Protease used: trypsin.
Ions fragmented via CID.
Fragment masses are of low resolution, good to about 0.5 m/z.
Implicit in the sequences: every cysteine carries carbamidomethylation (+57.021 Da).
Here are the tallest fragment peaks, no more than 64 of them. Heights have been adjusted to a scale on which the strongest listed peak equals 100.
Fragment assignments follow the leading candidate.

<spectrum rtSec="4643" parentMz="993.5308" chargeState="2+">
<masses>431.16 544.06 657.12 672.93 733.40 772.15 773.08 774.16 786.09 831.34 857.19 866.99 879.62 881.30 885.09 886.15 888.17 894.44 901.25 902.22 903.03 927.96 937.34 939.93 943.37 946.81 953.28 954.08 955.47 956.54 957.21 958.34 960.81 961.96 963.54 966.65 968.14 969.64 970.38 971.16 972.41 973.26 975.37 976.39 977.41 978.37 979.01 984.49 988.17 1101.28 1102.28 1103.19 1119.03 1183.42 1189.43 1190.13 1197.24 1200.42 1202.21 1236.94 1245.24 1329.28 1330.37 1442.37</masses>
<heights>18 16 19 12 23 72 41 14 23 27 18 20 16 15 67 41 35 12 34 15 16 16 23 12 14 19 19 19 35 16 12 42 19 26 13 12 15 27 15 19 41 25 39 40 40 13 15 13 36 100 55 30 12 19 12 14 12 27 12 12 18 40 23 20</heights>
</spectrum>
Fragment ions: 544.06 [b5] | 657.12 [b6] | 772.15 [y6] | 773.08 [y6 13C] | 786.09 [b7] | 857.19 [a8] | 885.09 [b8] | 886.15 [b8 13C] | 888.17 [y15^2] | 901.25 [y7] | 902.22 [y7 13C] | 971.16 [y8-NH3] | 984.49 [precursor-H2O^2] | 988.17 [y8] | 1101.28 [y9] | 1102.28 [y9 13C] | 1200.42 [y10] | 1329.28 [y11] | 1330.37 [y11 13C] | 1442.37 [y12]
Rank 1: LPFGEIEVLSENQELIR - 99%
Formula: C89H144N22O29; Intensity explained: 45%; Backbone bonds with an ion: 8 of 16; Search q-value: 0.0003; Order taken from the database: L1-P2, F3-E5, N12-R17